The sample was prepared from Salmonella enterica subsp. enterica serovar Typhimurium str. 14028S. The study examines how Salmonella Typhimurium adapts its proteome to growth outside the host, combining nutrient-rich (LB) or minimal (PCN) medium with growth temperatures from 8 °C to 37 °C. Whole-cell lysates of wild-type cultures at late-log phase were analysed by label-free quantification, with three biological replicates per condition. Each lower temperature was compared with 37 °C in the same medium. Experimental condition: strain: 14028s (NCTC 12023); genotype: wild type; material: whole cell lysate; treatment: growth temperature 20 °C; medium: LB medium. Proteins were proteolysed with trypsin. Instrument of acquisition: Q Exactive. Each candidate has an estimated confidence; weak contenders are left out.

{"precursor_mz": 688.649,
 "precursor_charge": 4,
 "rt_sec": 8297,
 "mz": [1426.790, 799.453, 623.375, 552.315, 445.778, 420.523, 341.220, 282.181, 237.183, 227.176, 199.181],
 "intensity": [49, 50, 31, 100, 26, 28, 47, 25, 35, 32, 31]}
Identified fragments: 199.181 (a2); 227.176 (b2); 282.181 (int(PIA)); 341.220 (y3); 552.315 (y5); 799.453 (y14++)
Candidate: LIAYPIAVEALSLIYNKDLVPNPPK, 0.60
Observed mass: 2750.567 Da